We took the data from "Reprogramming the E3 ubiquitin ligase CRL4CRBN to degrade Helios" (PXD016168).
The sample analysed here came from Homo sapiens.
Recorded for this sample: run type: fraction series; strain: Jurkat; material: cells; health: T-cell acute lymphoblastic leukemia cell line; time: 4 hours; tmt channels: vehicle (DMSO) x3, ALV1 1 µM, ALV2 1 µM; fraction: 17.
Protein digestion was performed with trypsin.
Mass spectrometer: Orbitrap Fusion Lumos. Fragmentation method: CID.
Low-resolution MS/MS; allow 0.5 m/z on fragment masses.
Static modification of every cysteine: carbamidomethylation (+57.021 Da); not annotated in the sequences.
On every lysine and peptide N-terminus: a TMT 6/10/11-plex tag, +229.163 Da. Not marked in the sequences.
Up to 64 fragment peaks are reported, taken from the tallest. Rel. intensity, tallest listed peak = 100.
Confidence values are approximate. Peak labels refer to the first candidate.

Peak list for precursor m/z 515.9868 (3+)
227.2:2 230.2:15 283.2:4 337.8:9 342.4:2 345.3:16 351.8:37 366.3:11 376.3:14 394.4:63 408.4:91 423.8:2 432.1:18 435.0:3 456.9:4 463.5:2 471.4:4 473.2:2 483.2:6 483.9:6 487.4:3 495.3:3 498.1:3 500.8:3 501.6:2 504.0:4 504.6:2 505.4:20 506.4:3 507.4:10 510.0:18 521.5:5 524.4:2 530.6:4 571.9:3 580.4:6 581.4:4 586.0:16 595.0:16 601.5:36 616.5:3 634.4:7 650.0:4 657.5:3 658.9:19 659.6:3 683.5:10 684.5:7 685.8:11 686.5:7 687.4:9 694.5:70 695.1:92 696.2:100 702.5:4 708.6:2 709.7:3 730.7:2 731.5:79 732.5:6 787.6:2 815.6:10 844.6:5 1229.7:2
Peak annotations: 376.3 is y1, 505.4 is y2, 634.4 is y3, 731.5 is y4, 366.3 is y4++, 844.6 is y5, 601.5 is y6++, 345.3 is b1, 702.5 is b2, 351.8 is b2++, 815.6 is b3, 408.4 is b3++, 456.9 is b4++, 521.5 is b5++, 586.0 is b6++, 487.4 is y2-H2O, 787.6 is a3, 510.0 is parent-H2O+++, 506.4 is y2 iso1, 732.5 is y4 iso1
Candidates: {"DKIPEEK": "99%"}
Chemical formula: C61[13C]12H123N12[15N]3O20 | Share of listed intensity explained: 41% | Cleavages seen: 6 of 6 | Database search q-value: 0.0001 | Protein's organism: Homo sapiens | Precursor neutral mass: 1544.939 Da